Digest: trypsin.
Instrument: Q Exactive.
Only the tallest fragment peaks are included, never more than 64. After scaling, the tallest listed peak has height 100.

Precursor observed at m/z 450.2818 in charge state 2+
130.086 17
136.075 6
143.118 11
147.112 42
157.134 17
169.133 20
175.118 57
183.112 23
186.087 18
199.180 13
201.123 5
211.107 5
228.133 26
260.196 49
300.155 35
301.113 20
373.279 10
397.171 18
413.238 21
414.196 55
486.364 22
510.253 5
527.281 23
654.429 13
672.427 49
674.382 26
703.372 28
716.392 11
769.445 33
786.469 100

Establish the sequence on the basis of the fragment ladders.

The precursor ion at m/z 450.2818 carries charge 2+, so its neutral mass is 898.549 Da.

y ladder from the C-terminus, baseline water + proton = 19.018:
y1 147.112: +128.094 = K
y2 260.196: +113.084 = L/I
y3 373.279: +113.083 = L/I
y4 486.364: +113.085 = L/I
y 672.427: +186.063 = maybe W, or A + D, or E + G; order not shown
y 786.469: +114.042 = N
From the last y ion up to MH+: 113.09 = L/I

Beginning at a proton (1.007), read the b ions from the N-terminus:
b2 228.133: +227.126 = maybe A + R, or L/I + N, or Q + V; order not shown
b 414.196: +186.063 = maybe W, or A + D, or E + G; order not shown
b 527.281: +113.085 = L/I
Gap from the last b ion to MH+ - H2O: 354.26 = unidentified residues

Putting the steps together: LN[186.063]LLLK. This is not a full sequence. L stands for leucine or isoleucine, which have the same mass.

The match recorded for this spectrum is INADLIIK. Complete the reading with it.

AD weighs 186.064, for the gap of 186.063.
The peptide's calculated mass is 898.549 Da.

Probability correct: 0.99
Identified fragments: y7 at 786.469, b4 at 414.196, y2 at 260.196, y6 at 672.427, y1 at 147.112, int(ADL) at 300.155, y7-NH3 at 769.445, b2 at 228.133, b5 at 527.281, y4 at 486.364, int(ADLI) at 413.238, int(NAD) at 301.113, int(NA) at 186.087, b4-NH3 at 397.171, y1-NH3 at 130.086, y3 at 373.279, b5-NH3 at 510.253, b2-NH3 at 211.107